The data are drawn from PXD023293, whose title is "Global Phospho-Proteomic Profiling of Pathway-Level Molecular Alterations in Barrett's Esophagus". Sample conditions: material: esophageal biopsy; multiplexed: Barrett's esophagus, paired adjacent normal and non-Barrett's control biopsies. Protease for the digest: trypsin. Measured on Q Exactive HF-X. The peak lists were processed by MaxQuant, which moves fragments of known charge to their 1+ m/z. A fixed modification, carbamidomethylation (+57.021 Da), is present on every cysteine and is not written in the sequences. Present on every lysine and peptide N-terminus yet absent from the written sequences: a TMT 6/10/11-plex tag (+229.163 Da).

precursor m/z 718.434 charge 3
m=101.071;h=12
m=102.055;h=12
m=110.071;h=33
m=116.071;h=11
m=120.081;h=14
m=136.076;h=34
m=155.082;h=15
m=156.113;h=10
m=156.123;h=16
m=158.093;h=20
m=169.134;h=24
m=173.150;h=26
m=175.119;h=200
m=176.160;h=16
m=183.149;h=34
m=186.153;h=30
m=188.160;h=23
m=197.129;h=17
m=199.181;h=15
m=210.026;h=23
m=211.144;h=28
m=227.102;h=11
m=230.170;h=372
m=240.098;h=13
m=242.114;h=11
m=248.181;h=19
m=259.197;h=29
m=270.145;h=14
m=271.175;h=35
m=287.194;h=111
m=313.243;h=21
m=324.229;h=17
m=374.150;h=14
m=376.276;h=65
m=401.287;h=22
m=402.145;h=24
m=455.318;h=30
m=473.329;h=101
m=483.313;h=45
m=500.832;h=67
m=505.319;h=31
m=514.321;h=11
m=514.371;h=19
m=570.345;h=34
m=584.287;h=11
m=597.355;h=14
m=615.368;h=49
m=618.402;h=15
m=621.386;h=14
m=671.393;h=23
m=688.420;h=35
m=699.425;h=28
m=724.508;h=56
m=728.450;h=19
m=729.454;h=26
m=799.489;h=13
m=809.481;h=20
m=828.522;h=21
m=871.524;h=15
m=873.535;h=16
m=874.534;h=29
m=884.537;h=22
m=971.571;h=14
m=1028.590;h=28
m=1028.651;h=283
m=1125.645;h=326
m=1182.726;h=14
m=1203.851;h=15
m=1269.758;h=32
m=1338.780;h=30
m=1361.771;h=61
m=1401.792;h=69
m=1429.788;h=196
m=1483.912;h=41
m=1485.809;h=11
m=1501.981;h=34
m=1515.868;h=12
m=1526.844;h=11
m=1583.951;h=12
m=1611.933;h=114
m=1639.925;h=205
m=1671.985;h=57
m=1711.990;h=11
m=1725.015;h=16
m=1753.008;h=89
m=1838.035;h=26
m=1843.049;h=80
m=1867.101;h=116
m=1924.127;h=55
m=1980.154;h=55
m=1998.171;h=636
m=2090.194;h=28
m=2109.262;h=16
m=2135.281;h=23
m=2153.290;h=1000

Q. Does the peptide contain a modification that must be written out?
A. None to report.

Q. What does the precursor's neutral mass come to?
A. Applying (m/z − 1.00728) × 3 yields 2152.280 Da.

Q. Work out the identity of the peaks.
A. {"parent": 2153.290, "intact tag": 230.170, "y10": 1125.645, "b6": 1028.651, "b12": 1639.925, "y1": 175.119, "b10": 1429.788, "y15": 1867.101, "a12": 1611.933, "b1": 287.194, "b13": 1753.008, "a10": 1401.792, "y6": 724.508, "b3": 483.313, "y2-NH3": 271.175, "b4": 570.345, "b9": 1269.758, "a3": 455.318, "a1": 259.197, "y9": 1028.590, "int. PGSC": 402.145, "b5": 671.393, "y3": 401.287, "y7": 884.537, "y1-NH3": 158.093, "y4": 514.371, "int. PII": 324.229, "a13": 1725.015, "y8": 971.571, "b8": 1182.726, "y12": 1583.951, "int. PGS": 242.114, "b11": 1526.844}

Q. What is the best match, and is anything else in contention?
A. GPVSTKPGSCPIILIR
How sure: confident, 99%

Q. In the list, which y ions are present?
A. y1, y3, y4, y6, y7, y8, y9, y10, y12 and y15.

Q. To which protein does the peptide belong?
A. Elafin (PI3, P19957), residues 67 to 82.